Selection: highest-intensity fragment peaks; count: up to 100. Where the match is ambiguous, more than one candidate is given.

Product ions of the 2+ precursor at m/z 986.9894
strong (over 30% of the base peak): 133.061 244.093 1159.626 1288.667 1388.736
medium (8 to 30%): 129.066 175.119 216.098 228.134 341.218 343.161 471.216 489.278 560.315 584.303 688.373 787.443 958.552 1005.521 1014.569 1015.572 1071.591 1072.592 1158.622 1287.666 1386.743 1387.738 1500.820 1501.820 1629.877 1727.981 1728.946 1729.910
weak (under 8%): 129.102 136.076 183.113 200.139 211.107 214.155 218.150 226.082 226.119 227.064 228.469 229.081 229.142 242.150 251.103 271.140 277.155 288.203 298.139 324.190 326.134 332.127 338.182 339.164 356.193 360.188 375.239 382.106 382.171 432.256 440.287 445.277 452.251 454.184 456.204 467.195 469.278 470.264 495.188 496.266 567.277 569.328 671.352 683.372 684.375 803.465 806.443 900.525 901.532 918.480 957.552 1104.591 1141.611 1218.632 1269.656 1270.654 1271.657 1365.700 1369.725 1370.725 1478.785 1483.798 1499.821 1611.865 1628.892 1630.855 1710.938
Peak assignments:
| m/z | ion |
|---|---|
| 1005.521 | y10 |
| 332.127 | b3 |
| 1365.700 | y13 |
| 1218.632 | y12 |
| 495.188 | b4 |
| 136.076 | Imm-Y |
| 467.195 | a4 |
| 1104.591 | y11 |
| 803.465 | y8 |
| 445.277 | y4 |
| 200.139 | y2-H2O |
| 1478.785 | y14 |
| 129.102 | y1-H2O |
| 218.150 | y2 |
Candidate sequences:
  ICDYLFNVSDSSALNLAK, 90%
Mods: none; Calculated mass: 1971.9612 Da; Error: +1.6 ppm; Share of listed intensity explained: 7%; Cleavages seen: 9 of 17; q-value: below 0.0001; Protein: Double-stranded RNA-specific adenosine deaminase (ADAR, P55265); Protein positions: 303-320; Residues the ladder does not order: I1-D3, S9-D10, S11-L14, N15-L16, A17-K18

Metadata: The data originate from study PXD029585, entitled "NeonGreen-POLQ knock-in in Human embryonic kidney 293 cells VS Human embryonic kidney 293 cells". Sample: Homo sapiens. Conditions of this sample: strain: HEK-293T; material: nuclear extract; extract: mNeonGreen-Trap immunoprecipitation. Protease: trypsin. MS instrument: Orbitrap Exploris 480 | fragmentation: HCD.